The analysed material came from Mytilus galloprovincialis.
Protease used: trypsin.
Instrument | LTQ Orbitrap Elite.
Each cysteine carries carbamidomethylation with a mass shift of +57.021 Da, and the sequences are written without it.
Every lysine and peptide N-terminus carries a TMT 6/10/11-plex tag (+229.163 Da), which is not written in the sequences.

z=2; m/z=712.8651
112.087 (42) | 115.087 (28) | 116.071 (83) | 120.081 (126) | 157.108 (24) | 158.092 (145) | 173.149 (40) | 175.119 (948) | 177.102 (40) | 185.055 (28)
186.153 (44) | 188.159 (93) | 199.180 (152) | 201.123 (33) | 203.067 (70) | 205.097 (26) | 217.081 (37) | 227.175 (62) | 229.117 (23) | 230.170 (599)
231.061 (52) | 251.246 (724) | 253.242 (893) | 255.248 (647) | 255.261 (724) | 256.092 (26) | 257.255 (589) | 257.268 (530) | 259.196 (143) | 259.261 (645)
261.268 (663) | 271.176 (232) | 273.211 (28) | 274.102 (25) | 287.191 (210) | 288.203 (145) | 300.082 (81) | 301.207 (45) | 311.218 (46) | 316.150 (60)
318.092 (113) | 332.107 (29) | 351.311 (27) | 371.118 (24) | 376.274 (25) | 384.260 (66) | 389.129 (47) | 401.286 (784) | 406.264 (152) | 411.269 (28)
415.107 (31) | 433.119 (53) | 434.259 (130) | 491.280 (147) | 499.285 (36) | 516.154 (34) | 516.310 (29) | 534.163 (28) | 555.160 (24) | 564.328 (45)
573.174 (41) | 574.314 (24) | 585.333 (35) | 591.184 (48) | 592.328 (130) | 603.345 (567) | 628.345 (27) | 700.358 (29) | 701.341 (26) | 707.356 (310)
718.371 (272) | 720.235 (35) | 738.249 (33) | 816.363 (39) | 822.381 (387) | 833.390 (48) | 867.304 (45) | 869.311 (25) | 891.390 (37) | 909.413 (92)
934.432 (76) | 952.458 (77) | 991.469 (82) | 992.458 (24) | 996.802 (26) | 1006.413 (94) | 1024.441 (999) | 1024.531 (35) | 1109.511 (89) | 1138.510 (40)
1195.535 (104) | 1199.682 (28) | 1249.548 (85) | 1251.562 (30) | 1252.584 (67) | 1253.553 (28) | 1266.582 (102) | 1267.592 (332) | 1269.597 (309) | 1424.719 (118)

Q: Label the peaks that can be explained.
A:
175.12 y1
288.20 y2
401.29 y3
516.31 y4
603.35 y5
718.37 y6
991.47 y9
287.19 b1
434.26 b2
491.28 b3
592.33 b4
707.36 b5
822.38 b6
909.41 b7
1024.44 b8
157.11 y1-H2O
158.09 y1-NH3
271.18 y2-NH3
384.26 y3-NH3
499.29 y4-NH3
585.33 y5-H2O
700.36 y6-H2O
701.34 y6-NH3
574.31 b4-H2O
259.20 a1
406.26 a2
1424.72 parent
177.10 internal-FG-CO
185.06 internal-DS-H2O
199.18 internal-LI-CO
201.12 internal-DL-CO
203.07 internal-DS
205.10 internal-FG
217.08 internal-TD
227.18 internal-LI
229.12 internal-DL
231.06 internal-DD
256.09 internal-GTD-H2O
274.10 internal-GTD
300.08 internal-DDS-H2O
316.15 internal-SDL
318.09 internal-DDS
332.11 internal-TDD
389.13 internal-GTDD
433.12 internal-DDSD
112.09 Imm-R-NH3
120.08 Imm-F
230.17 intact tag

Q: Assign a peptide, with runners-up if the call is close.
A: GFGTDDSDLIR (99%)

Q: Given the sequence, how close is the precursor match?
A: The deviation from the calculated m/z of 712.8646 is +0.7 ppm.

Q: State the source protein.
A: Annexin (MGAL_10B044679, A0A8B6DAC4), residues 247 to 257.

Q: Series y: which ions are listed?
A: y1, y2, y3, y4, y5, y6 and y9.